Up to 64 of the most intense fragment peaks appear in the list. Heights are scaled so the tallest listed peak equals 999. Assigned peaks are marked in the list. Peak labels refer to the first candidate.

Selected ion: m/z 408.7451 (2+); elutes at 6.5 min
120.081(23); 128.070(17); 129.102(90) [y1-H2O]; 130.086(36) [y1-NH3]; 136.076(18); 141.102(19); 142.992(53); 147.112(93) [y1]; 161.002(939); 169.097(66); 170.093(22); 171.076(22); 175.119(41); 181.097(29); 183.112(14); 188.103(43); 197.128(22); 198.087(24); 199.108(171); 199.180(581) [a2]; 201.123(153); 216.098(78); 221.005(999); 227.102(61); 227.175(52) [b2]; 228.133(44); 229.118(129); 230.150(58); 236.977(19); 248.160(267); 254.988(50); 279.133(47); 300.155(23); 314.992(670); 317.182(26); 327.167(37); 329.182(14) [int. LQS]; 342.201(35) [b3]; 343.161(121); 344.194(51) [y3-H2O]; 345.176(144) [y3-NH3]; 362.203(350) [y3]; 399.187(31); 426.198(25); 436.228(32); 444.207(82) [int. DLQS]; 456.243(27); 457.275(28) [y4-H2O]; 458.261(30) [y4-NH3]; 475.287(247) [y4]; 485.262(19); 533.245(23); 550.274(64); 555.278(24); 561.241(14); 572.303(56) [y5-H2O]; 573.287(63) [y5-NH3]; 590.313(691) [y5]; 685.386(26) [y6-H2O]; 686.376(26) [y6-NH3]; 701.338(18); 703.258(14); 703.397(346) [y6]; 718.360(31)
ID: ILDLQSK (confidence 95%)
Modified residues: none
Error: +0.5 ppm
Intensity explained: 40%
Backbone bonds with an ion: 5 of 6
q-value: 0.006
Order taken from the database: Q5-S6

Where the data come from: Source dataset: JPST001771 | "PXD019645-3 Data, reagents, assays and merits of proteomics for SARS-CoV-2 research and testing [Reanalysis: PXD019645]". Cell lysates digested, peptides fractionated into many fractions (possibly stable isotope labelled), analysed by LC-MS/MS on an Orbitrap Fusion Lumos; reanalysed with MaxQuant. Sample conditions: material: cells. For digestion, trypsin was used. Measured on Orbitrap Fusion Lumos.